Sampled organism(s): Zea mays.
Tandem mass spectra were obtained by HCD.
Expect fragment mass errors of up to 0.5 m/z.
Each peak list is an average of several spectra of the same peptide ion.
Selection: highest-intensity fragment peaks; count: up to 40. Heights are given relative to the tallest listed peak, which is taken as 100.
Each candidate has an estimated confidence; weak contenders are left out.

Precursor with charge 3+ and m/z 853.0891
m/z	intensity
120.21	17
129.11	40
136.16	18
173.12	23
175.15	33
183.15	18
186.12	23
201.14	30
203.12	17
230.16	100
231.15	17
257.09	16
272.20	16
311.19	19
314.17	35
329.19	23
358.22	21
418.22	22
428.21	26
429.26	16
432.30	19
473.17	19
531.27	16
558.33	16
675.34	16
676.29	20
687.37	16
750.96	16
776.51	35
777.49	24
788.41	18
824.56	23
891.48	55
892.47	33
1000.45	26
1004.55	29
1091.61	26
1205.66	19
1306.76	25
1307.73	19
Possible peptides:
- ANASQ[+0.9840]YGLAAGVFTNSLDTANTLTR (confidence 0.85)
Modifications: deamidation on Q5; Chemical formula: C109H173N31O40; Monoisotopic mass: 2556.2456 Da; Matched intensity: 46%; Bond coverage: 10 of 24; Stretches of unproven order: A1-N2, S4-Q5, Y6-F13, T19-T24
Peak identities: 175.15 (y1) | 776.51 (y7) | 891.48 (y8) | 1004.55 (y9) | 1091.61 (y10) | 1205.66 (y11) | 1306.76 (y12) | 186.12 (b2) | 257.09 (b3) | 129.11 (b3^2) | 473.17 (b5) | 676.29 (b7-17) | 788.41 (b8-18) | 675.34 (y6 or b7-18) | 120.21 (F immonium) | 136.16 (Y immonium) | 892.47 (y8 isotope) | 1307.73 (y12 isotope)